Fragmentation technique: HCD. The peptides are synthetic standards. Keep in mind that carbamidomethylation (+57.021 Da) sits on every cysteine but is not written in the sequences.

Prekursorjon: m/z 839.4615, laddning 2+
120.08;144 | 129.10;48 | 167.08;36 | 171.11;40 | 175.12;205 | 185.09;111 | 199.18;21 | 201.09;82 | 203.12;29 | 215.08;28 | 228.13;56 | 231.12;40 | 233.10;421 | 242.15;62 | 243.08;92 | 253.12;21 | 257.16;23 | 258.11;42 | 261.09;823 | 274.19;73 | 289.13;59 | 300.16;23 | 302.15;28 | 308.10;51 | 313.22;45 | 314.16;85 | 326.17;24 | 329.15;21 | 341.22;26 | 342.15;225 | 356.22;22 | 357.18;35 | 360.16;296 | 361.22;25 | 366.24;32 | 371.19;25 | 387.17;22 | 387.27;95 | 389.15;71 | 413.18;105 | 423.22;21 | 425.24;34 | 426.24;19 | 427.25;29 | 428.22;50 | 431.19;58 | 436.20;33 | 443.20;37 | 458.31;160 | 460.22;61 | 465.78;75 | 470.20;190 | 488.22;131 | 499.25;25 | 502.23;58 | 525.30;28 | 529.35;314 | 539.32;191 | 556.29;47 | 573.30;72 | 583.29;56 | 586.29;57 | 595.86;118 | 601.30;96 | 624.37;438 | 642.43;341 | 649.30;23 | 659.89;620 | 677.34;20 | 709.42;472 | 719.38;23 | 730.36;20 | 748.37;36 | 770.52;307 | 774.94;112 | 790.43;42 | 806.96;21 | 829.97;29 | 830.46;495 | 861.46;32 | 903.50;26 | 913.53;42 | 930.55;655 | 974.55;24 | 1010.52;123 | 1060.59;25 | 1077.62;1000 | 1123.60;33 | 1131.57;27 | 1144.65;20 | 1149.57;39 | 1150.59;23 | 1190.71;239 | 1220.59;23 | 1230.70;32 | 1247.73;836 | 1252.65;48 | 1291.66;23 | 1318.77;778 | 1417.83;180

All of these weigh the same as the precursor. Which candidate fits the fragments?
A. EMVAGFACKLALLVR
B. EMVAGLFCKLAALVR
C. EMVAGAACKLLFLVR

B (EMVAGLFCKLAALVR). Matched b and y ions stand at 17 for A, 28 for B and 17 for C.

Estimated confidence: high
Peak identities: y1 (175.12), y2 (274.19), y3 (387.27), y4 (458.31), y5 (529.35), y6 (642.43), y7 (770.52), y8 (930.55), y8(2+) (465.78), y9 (1077.62), y9(2+) (539.32), y10 (1190.71), y10(2+) (595.86), y11 (1247.73), y11(2+) (624.37), y12 (1318.77), y12(2+) (659.89), y13 (1417.83), y13(2+) (709.42), y14(2+) (774.94), b2 (261.09), b3 (360.16), b4 (431.19), b5 (488.22), b6 (601.30), b7 (748.37), b10 (1149.57), b12 (1291.66), y2-NH3 (257.16), y8-NH3 (913.53), y9-NH3 (1060.59), y11-NH3 (1230.70), b2-H2O (243.08), b3-H2O (342.15), b4-H2O (413.18), b5-H2O (470.20), b6-H2O (583.29), b7-H2O (730.36), b10-H2O (1131.57), a2 (233.10), a5 (460.22), a6 (573.30), precursor-H2O(2+) (830.46), int. VA (171.11), int. MV-CO (203.12), int. VAG (228.13), int. MV (231.12), int. AGL (242.15), int. CK (289.13), int. MVA (302.15), int. FC (308.10), int. KLA (313.22), int. VAGL (341.22), int. FCK (436.20), imm F (120.08)